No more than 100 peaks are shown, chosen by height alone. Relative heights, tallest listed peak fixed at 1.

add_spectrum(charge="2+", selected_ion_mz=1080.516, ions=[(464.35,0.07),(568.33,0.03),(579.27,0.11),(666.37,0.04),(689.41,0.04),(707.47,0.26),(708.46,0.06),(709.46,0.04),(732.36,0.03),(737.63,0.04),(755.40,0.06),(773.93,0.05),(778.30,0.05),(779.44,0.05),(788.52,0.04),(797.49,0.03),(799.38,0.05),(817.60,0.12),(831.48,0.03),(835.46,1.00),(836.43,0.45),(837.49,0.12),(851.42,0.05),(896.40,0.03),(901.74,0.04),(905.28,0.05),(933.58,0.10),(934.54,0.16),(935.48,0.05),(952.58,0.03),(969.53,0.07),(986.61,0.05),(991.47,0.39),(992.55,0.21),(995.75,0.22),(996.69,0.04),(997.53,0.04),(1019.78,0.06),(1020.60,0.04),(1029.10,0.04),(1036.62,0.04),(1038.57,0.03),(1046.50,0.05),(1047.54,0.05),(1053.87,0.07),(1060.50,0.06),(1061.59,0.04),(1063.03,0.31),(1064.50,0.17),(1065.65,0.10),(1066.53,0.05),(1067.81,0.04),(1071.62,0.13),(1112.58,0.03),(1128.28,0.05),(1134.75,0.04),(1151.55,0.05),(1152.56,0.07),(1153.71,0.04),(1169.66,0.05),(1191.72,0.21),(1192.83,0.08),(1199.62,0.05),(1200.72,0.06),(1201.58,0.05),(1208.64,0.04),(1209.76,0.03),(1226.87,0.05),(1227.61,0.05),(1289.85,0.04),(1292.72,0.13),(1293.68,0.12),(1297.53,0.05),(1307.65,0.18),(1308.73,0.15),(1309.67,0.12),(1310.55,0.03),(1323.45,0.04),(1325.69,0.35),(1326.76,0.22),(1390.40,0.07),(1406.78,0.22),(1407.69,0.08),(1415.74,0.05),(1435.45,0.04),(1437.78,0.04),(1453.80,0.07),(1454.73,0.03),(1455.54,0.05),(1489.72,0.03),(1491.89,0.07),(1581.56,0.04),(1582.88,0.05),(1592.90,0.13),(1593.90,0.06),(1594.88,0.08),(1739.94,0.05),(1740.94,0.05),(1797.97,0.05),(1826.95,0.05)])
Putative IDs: {"VAYSFWNTLSGVGAGADTTDK": 0.99}
PTMs: none; Chemical formula: C96H142N24O33; Cleavages seen: 15 of 20; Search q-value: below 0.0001; Neutral mass: 2159.017 Da
Ions assigned: 464.35 = y4, 568.33 = b5, 579.27 = y5, 689.41 = y7-18, 707.47 = y7, 708.46 = y7 iso1, 778.30 = y8, 835.46 = y9, 836.43 = y9 iso1, 851.42 = b7-17, 934.54 = y10, 935.48 = y10 iso1, 952.58 = b8-17, 969.53 = b8, 991.47 = y11, 992.55 = y11 iso1, 995.75 = y19^2, 1060.50 = y12-18, 1064.50 = b9-18, 1071.62 = precursor-18^2, 1151.55 = b10-18, 1152.56 = b10-17, 1153.71 = b10-17 iso1, 1169.66 = b10, 1191.72 = y13, 1192.83 = y13 iso1, 1208.64 = b11-18, 1292.72 = y14, 1293.68 = y14 iso1, 1307.65 = b12-18, 1325.69 = b12, 1326.76 = b12 iso1, 1406.78 = y15, 1407.69 = y15 iso1, 1453.80 = b14, 1454.73 = b14 iso1, 1592.90 = y16, 1593.90 = y16 iso1, 1739.94 = y17, 1740.94 = y17 iso1, 1797.97 = b18, 1826.95 = y18

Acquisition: Organisms in this study: Bathymodiolus thermophilus and Bathymodiolus azoricus. Conditions of this sample: material: gill tissue. enzyme=trypsin. Fragment m/z values are accurate only to about 0.5.